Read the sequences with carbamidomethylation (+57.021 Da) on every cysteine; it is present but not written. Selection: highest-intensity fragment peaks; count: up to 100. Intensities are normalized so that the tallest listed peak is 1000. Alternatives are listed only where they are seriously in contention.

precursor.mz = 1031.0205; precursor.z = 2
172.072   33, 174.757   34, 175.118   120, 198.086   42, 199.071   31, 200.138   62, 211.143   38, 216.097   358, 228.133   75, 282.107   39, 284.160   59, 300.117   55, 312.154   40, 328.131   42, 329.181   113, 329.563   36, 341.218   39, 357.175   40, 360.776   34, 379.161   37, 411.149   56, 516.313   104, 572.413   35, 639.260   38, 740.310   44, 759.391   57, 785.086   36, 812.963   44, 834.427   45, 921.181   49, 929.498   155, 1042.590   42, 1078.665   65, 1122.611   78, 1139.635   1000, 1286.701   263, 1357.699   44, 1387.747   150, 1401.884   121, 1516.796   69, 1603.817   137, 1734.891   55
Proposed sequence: TNIESETFPIGLNEEIVR (prob. 0.99)
Precursor mass error: -7.8 ppm
Intensity explained: 74%
Cleavages seen: 12 of 17
Organism: Flavobacterium johnsoniae
Neutral mass: 2060.026 Da
Termini: one end was not made by the enzyme
Assignments:
ion	m/z
y10	1139.635
b2	216.097
y11	1286.701
y8	929.498
y12	1387.747
y14	1603.817
y1	175.118
b3	329.181
y4	516.313
y10-NH3	1122.611
internal-NI	228.133
y13	1516.796
internal-NI-CO	200.138
y6	759.391
b2-H2O	198.086
y9	1042.590
internal-NIE	357.175
b3-NH3	312.154
internal-PI	211.143
b2-NH3	199.071

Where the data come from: Source organism: Flavobacterium johnsoniae UW101. The study characterises the O-glycoproteome of the gliding Bacteroidota bacterium Flavobacterium johnsoniae, identifying glycosylation sites and the major glycan structure. Cells were fractionated into membrane (cell envelope), soluble and culture fluid fractions. Each fraction was separated by SDS-PAGE into 12 bands and analysed. The sample: strain: UW101; material: soluble fraction; extract: SDS-PAGE gel bands, trypsin digest. Protein digestion was performed with trypsin. Mass spectrometer used: Orbitrap Fusion Lumos.